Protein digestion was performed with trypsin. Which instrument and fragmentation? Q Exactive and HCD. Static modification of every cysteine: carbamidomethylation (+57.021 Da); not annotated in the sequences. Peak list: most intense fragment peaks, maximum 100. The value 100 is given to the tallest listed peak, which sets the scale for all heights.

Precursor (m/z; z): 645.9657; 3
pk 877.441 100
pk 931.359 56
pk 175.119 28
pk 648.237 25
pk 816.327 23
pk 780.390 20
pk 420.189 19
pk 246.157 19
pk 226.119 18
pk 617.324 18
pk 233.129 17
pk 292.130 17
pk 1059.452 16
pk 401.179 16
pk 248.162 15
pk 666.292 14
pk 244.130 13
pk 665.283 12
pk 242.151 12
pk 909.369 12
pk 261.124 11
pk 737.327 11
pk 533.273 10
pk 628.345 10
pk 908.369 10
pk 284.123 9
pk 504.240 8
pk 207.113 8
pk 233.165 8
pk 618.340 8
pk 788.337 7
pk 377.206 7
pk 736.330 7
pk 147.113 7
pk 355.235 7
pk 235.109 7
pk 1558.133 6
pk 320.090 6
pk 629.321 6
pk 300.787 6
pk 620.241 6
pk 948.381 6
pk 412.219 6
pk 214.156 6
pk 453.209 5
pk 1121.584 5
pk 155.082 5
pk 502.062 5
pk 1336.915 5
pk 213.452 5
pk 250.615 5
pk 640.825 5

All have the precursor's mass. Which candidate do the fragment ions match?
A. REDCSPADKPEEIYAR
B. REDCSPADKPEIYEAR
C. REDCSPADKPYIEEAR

C.

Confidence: 99%
Fragment annotation: 175.12 [y1] | 246.16 [y2] | 504.24 [y4] | 617.32 [y5] | 780.39 [y6] | 877.44 [y7] | 401.18 [b3] | 648.24 [b5] | 816.33 [b7] | 931.36 [b8] | 1059.45 [b9] | 788.34 [a7] | 233.13 [int PY-CO] | 244.13 [int DK] | 261.12 [int PY] | 284.12 [int PAD] | 412.22 [int PADK]